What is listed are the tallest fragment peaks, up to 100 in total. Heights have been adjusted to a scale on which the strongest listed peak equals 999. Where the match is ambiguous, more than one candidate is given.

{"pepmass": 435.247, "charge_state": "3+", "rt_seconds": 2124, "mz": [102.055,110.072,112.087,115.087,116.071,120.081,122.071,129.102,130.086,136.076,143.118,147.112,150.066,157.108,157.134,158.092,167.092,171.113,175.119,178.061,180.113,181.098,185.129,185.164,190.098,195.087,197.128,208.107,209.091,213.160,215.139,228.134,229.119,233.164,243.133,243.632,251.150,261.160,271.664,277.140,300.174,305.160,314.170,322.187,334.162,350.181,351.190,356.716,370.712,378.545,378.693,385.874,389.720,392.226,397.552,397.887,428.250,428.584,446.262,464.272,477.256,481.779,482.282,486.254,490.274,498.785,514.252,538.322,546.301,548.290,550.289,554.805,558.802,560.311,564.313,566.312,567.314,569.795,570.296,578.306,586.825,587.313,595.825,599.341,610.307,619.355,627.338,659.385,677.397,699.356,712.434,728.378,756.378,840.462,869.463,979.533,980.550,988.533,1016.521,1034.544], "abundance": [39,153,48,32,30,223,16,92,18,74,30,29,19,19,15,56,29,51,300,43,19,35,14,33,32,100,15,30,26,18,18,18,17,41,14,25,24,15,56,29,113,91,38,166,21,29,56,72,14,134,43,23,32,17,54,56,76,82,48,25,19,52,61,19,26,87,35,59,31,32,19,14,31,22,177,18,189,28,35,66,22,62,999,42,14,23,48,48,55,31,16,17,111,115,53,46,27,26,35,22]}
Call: IGHRYIEIFR 99%
Chemical formula: C61H94N18O14; Monoisotopic mass: 1302.7197 Da; Intensity explained: 67%; Backbone bonds with an ion: 9 of 9; Species: Homo sapiens; Stretches of unproven order: none
Peaks accounted for:
102.055: Imm-E
110.072: Imm-H
112.087: Imm-R-NH3
120.081: Imm-F
136.076: Imm-Y
143.118: a2
157.108: y1-H2O
158.092: y1-NH3
167.092: internal GH-CO
171.113: b2
175.119: y1
195.087: internal GH
215.139: internal IE-CO
233.164: internal IF-CO
243.133: internal IE
261.160: internal IF
305.160: y2-NH3
314.170: b5++
322.187: y2
351.190: internal GHR
370.712: b6++
378.545: y8+++
397.552: y9+++
397.887: y9+++ 13C
446.262: b4-H2O
464.272: b4
490.274: y7-NH3++
498.785: y7++
514.252: internal GHRY
546.301: y4-H2O
558.802: y8-NH3++
564.313: y4
567.314: y8++
586.825: y9-H2O++
587.313: y9-NH3++
595.825: y9++
599.341: a5
610.307: b5-NH3
627.338: b5
659.385: y5-H2O
677.397: y5
840.462: y6
869.463: b7
979.533: y7-NH3

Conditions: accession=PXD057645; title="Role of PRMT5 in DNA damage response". The analysed material came from Homo sapiens. Protease used: trypsin. Instrument: Orbitrap Exploris 240 (fragmentation by HCD).